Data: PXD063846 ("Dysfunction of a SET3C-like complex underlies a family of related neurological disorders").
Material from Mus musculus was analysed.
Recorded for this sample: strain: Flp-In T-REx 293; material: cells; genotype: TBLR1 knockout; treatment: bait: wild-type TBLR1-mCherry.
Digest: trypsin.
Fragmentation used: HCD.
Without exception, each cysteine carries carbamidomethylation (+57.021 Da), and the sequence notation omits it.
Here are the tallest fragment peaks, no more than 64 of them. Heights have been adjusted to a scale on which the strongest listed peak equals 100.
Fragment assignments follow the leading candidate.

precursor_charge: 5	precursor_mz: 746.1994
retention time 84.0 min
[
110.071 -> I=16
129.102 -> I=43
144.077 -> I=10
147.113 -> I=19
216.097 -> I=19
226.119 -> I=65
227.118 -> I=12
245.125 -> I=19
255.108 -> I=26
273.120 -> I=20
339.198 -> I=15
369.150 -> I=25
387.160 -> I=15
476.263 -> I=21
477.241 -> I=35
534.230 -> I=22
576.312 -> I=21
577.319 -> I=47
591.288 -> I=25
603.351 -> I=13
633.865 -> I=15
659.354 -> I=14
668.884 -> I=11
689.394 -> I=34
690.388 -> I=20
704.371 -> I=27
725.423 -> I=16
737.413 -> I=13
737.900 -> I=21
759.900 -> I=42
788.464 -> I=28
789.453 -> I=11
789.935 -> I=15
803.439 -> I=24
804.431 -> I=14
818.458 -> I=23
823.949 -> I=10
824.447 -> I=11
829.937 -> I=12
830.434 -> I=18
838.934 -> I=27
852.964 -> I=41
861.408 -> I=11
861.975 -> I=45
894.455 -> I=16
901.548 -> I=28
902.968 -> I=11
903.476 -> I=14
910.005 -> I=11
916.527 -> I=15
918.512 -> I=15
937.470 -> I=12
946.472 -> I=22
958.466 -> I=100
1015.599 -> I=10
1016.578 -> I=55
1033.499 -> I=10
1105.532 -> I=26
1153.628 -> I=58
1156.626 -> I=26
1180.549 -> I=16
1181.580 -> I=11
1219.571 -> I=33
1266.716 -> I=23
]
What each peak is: 1153.63 [b22^2], 861.98 [b16^2], 129.10 [y1-H2O], 759.90 [y14^2], 852.96 [b16-H2O^2], 477.24 [b9-NH3^2], 838.93 [y16^2], 255.11 [internal SQG-H2O], 818.46 [b15^2], 946.47 [y18^2], 273.12 [internal SQG], 690.39 [y7], 147.11 [y1], 830.43 [y16-NH3^2], 1180.55 [y11], 725.42 [b13^2], 894.46 [y17-NH3^2], 789.94 [b14^2], 387.16 [internal NSGQ], 918.51 [b17^2], 804.43 [y8], 903.48 [y17^2 isotope], 603.35 [y6], 937.47 [y18-H2O^2], 829.94 [y16-H2O^2], 910.01 [b17-NH3^2], 902.97 [y17^2], 668.88 [b12^2], 1033.50 [y10]
Call: KTPEVVQSTRPIIEGSISQGTPIKFDNNSGQSAIK - 0.90
Mods: none | Molecular formula: C161H268N46O55 | Theoretical neutral mass: 3725.9588 Da | Precursor mass error: +0.5 ppm | Explained intensity: 43% | Cleavages seen: 16 of 34 | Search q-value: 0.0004 | Protein match: Nuclear receptor corepressor 1 (Ncor1, Q60974) | Taxon: Mus musculus | Precursor neutral mass: 3725.961 Da | Order not fixed by the main ion series: K1-I12, G20-T21, I23-K24, D26-N27, G30-I34